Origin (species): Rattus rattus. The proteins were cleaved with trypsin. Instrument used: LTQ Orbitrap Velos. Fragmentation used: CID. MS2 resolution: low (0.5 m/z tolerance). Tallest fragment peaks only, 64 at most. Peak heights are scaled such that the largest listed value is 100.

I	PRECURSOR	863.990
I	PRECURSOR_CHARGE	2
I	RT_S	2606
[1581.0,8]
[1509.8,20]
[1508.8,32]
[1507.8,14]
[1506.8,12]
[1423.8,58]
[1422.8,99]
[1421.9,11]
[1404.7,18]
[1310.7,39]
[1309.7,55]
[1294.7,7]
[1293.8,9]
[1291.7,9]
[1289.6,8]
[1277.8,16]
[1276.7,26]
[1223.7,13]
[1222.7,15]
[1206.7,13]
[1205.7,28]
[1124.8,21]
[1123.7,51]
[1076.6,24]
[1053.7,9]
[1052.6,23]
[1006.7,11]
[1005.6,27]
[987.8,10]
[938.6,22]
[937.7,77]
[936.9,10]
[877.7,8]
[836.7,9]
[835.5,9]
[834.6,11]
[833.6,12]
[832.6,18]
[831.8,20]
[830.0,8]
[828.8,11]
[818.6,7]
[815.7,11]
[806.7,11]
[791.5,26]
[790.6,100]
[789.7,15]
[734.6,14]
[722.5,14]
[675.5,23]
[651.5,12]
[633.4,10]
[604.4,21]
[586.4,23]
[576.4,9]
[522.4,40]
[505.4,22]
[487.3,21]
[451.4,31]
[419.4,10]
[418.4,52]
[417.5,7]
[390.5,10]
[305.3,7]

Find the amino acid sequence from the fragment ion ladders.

The precursor appears at m/z 863.990 with charge 2+; its neutral mass is 1725.965 Da.

y ions read from the C-terminal end; the starting point is water plus a proton (19.018):
y1 451.4: +432.4 = K(+304.21)
y2 522.4: +71.0 = A
y3 651.5: +129.1 = E
y4 722.5: +71.0 = A
y6 937.7: +215.2 = a gap, perhaps N + T, or Q + S
y7 1052.6: +114.9 = D
y8 1123.7: +71.1 = A
y9 1222.7: +99.0 = V
y10 1309.7: +87.0 = S
Last y ion to whole peptide (MH+): 417.3 = L/I with the terminal +304.21

b ladder from the N-terminus, baseline proton = 1.007:
b1 418.4: +417.4 = L/I with the terminal +304.21
b2 505.4: +87.0 = S
b3 604.4: +99.0 = V
b4 675.5: +71.1 = A
b5 790.6: +115.1 = D
b6 877.7: +87.1 = S
b7 1005.6: +127.9 = Q
b8 1076.6: +71.0 = A
b9 1205.7: +129.1 = E
b10 1276.7: +71.0 = A
From the final b ion to the whole peptide (MH+ minus water): 432.3 = K(+304.21)

So the match is [iTRAQ8plex]-LSVADSQAEAK[iTRAQ8plex], and its mass works out to 1725.972 Da. Telling L from I takes more than these masses.

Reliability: near certain
Assigned peaks: 790.6 b5; 937.7 y6; 1309.7 y10; 418.4 b1; 1123.7 y8; 522.4 y2; 1310.7 y10 isotope; 451.4 y1; 1205.7 b9; 1005.6 b7; 1276.7 b10; 791.5 b5 isotope; 1076.6 b8; 675.5 b4; 586.4 b3-H2O; 1052.6 y7; 938.6 y6 isotope; 505.4 b2; 1124.8 y8 isotope; 604.4 b3; 487.3 b2-H2O; 1277.8 b10 isotope; 1222.7 y9; 722.5 y4; 1206.7 b9 isotope; 1223.7 y9 isotope; 651.5 y3; 1006.7 b7 isotope; 390.5 a1; 419.4 b1 isotope; 633.4 y3-H2O; 576.4 a3; 1053.7 y7 isotope; 877.7 b6